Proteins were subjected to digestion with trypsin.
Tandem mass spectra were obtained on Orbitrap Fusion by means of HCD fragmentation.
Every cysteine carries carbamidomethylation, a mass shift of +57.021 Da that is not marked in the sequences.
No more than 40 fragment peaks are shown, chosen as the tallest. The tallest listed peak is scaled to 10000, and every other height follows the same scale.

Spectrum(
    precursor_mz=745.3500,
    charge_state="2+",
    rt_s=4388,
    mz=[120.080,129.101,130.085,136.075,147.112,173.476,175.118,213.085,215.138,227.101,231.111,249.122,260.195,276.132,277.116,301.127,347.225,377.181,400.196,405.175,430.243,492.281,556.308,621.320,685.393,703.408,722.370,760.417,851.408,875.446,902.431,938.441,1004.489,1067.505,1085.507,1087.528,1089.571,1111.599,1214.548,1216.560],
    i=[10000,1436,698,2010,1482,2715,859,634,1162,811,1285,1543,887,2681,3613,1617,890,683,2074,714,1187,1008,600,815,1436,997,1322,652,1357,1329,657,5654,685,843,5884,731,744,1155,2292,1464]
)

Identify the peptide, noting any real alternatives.
GAFEFSETETMLK
Confidence: 99%

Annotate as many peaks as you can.
y1 (147.11) | y2 (260.20) | y4 (492.28) | y5 (621.32) | y6 (722.37) | y7 (851.41) | y8 (938.44) | y9 (1085.51) | y10 (1214.55) | b3 (276.13) | b4 (405.18) | y1-H2O (129.10) | y1-NH3 (130.09) | y9-H2O (1067.51) | a4 (377.18) | internal-FE-CO (249.12) | internal-FE (277.12) | imm(F) (120.08)

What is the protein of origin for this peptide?
Leukotriene A(4) hydrolase (ROHU_020063, A0A498N9T1), residues 230 to 242 (not unique: other genes encoding it, 2).